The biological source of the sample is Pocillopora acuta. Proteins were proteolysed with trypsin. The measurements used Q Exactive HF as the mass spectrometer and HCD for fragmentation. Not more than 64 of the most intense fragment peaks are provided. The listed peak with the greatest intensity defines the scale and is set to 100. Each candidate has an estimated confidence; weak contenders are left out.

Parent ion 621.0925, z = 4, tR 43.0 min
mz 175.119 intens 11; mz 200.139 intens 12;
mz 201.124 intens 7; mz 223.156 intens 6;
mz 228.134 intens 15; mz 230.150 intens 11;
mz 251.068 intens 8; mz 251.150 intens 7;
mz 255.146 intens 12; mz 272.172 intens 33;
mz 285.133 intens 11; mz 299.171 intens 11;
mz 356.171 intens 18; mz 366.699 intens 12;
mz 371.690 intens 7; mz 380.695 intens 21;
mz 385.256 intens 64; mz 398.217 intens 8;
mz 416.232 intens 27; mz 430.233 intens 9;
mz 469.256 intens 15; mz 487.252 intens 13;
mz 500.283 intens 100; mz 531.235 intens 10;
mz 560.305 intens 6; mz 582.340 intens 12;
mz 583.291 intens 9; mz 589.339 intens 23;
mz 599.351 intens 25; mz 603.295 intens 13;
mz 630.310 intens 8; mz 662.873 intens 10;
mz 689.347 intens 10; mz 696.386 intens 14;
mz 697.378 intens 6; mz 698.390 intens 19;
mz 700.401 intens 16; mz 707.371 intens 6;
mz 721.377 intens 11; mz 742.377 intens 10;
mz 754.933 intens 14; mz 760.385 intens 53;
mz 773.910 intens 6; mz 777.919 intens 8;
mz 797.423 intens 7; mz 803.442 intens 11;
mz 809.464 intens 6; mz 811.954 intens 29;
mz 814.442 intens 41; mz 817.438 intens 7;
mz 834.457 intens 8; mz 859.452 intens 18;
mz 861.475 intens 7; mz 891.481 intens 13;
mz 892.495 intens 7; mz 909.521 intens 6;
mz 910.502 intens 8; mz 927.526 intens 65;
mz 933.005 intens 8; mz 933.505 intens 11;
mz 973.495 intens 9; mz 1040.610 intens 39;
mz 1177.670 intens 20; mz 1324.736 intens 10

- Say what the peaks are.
  y1 = 175.119, NL-CO internal = 200.139, TV internal = 201.124, HI-CO internal = 223.156, NL internal = 228.134, b2 = 230.150, HI internal = 251.150, y2-NH3 = 255.146, y2 = 272.172, FH internal = 285.133, NLA internal = 299.171, AFH internal = 356.171, b7-H2O²⁺ = 371.690, b7²⁺ = 380.695, y3 = 385.256, FHI internal = 398.217, b8²⁺ = 430.233, LAFH internal = 469.256, b9²⁺ = 487.252, y4 = 500.283, b5 = 560.305, y10²⁺ = 589.339, y5 = 599.351, y11²⁺ = 662.873, b6 = 689.347, y12²⁺ = 698.390, y6 = 700.401, b13²⁺ = 721.377, b7-H2O = 742.377, y13²⁺ = 754.933, b7 = 760.385, b14²⁺ = 777.919, y14-NH3²⁺ = 803.442, y14²⁺ = 811.954, y7 = 814.442, b15²⁺ = 834.457, b8 = 859.452, b16²⁺ = 891.481, y8-H2O = 909.521, y8-NH3 = 910.502, y8 = 927.526, b17-H2O²⁺ = 933.005, b17-H2O²⁺ isotope = 933.505, b9 = 973.495, y9 = 1040.610, y10 = 1177.670, y11 = 1324.736

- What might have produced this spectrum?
  #1 TKKSDEAVNLAFHILNTVDIPR 99%

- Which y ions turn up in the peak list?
  y1, y2, y3, y4, y5, y6, y7, y8, y9, y10, y11, y12, y13 and y14.

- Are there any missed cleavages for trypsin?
  After K2 and K3; 2 in total.

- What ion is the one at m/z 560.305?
  The ion b5 accounts for m/z 560.305: the first 5 residues (TKKSD), charge 1+.